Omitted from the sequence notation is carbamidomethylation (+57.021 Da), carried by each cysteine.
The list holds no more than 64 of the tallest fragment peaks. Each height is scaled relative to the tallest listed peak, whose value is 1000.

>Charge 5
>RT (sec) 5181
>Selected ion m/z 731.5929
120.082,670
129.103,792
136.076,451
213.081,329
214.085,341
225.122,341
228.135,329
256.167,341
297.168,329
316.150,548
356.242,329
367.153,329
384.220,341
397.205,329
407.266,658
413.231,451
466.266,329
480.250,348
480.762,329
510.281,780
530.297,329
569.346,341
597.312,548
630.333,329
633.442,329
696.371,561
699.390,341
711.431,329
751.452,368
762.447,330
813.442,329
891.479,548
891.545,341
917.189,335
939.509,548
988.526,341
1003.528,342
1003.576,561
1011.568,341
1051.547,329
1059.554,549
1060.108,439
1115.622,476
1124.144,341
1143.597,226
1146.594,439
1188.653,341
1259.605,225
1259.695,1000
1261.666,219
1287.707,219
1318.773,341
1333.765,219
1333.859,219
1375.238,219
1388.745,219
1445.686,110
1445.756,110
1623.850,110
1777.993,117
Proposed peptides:
1. VQSSFNLEPYEIQIKPLREKLQLLMQDHTR [low]
Assigned peaks: 413.231 y3, 939.509 y15++, 1003.576 y16++, 1060.108 y17++, 1124.144 y18++, 1375.238 y22++, 917.189 y22+++, 228.135 b2, 1115.622 y18-NH3++, 120.082 imm(F), 136.076 imm(Y)

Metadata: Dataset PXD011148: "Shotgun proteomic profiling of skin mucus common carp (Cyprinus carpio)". Sample origin: Cyprinus carpio. Sample details: material: skin mucus; treatment: Ichthyophthirius multifiliis exposure by cohabitation; time: 9 days post-exposure; group: exposed 9 days. Digestion enzyme: trypsin. Acquired on TripleTOF 5600.